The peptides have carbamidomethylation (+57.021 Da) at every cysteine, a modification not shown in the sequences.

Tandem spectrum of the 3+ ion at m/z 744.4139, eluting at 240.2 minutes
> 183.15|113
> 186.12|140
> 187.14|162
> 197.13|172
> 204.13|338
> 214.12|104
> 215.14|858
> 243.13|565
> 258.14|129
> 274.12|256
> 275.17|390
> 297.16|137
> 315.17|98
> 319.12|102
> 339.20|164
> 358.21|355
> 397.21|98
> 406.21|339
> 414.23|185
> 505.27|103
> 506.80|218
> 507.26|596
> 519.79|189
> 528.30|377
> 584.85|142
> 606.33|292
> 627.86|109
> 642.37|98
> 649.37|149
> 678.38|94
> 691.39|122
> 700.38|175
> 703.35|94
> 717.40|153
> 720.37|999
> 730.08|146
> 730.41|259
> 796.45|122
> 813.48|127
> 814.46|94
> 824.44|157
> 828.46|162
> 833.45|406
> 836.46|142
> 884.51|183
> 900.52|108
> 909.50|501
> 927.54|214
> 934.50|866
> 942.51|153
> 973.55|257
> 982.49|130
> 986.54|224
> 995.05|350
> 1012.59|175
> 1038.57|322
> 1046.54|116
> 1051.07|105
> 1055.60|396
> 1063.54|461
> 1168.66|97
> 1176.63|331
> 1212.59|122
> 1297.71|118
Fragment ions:
204.13	y2
275.17	y3
406.21	y4
507.26	y5
606.33	y6
720.37	y7
833.45	y8
934.50	y9
1063.54	y10
1176.63	y11
909.50	y16^2
973.55	y17^2
414.23	b3
717.40	b5
814.46	b6
927.54	b7
1055.60	b8
528.30	b8^2
584.85	b9^2
1297.71	b10
649.37	b10^2
186.12	y2-H2O
703.35	y7-NH3
397.21	b3-NH3
700.38	b5-NH3
796.45	b6-H2O
1038.57	b8-NH3
519.79	b8-NH3^2
258.14	a2
187.14	internal TI-CO
197.13	internal TI-H2O
214.12	internal NV
215.14	internal TI
243.13	internal LE
297.16	internal NVT-H2O
315.17	internal NVT
339.20	internal PLQ
Shortlist:
- [Carbamyl]-LEKFRPLQLETINVTMAGK - fairly confident, 95%
Modified residues: carbamylation on the N-terminus; Calculated monoisotopic mass: 2230.2144 Da; Intensity explained: 72%; Protein: ATP-dependent DNA helicase Q1 (RECQL, P46063); Location: 89-107; Organism: Homo sapiens; Order not shown by the fragments: L1-E2, F4-R5, G18-K19

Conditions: The sample was obtained from Homo sapiens. Experimental condition: strain: LoVo. The proteins underwent trypsin digestion. The peptide ions were fragmented by HCD.